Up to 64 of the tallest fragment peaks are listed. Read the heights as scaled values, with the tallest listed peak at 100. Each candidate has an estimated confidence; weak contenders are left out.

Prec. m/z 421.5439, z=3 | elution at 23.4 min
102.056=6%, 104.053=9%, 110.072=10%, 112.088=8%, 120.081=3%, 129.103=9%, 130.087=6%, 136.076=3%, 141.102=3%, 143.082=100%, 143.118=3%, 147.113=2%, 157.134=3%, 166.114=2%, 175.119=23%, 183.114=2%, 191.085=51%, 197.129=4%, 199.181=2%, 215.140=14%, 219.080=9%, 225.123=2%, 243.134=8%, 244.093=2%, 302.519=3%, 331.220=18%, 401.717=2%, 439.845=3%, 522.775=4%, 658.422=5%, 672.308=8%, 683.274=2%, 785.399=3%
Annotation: 175.12 -> y1; 331.22 -> y2; 166.11 -> y2^2; 401.72 -> y6^2; 522.78 -> y8^2; 219.08 -> b2; 672.31 -> y5-NH3; 191.09 -> a2; 102.06 -> immonium E; 104.05 -> immonium M; 112.09 -> immonium R-NH3
Leading candidate: SMELLNEDRR (fairly high, 90%)
Mods: none
Elemental formula: C50H87N17O19S
Calculated mass: 1261.6085 Da
Precursor mass error: +1.1 ppm
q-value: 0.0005
Order not shown by the fragments: S1-M2, E3-L4, L5-D8

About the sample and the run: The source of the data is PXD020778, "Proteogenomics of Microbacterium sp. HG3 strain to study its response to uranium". The sample was obtained from Microbacterium sp. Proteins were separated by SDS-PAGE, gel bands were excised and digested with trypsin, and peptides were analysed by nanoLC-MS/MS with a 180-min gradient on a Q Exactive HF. Experimental condition: strain: HG3. Enzymatic digestion was performed using trypsin. The instrument was Q Exactive HF.